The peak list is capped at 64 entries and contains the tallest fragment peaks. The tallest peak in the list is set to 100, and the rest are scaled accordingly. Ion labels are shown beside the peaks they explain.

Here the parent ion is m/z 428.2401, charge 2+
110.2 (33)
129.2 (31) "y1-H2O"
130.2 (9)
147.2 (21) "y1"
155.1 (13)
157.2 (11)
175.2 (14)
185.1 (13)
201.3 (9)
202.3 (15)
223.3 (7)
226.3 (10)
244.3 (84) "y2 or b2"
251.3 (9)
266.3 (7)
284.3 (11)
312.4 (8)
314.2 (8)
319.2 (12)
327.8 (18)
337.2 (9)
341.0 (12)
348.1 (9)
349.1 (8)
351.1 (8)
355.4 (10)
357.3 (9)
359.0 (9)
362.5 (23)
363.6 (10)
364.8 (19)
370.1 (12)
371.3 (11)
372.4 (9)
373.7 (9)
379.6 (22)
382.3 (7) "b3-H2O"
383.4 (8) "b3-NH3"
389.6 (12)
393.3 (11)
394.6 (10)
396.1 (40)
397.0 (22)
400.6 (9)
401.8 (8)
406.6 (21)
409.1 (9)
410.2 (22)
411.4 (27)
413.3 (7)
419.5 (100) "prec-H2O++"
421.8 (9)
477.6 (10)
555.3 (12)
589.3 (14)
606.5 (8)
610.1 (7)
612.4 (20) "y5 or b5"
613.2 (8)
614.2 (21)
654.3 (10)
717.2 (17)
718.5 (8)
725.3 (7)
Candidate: KDRDPPK, 70% / SNVTAVHK, 15% / another sequence or form, 15%
Different peptides fit this precursor.
Measured neutral mass: 854.466 Da

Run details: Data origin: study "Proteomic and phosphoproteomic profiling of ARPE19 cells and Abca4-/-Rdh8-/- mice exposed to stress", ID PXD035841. Organisms in this study: Homo sapiens and Mus musculus. Sample conditions: genotype: Abca4-/-Rdh8-/- double knockout; material: retina. Digested with trypsin. Mass spectrometer Orbitrap Fusion Lumos, fragmentation HCD. MS2 resolution: low (0.5 m/z tolerance).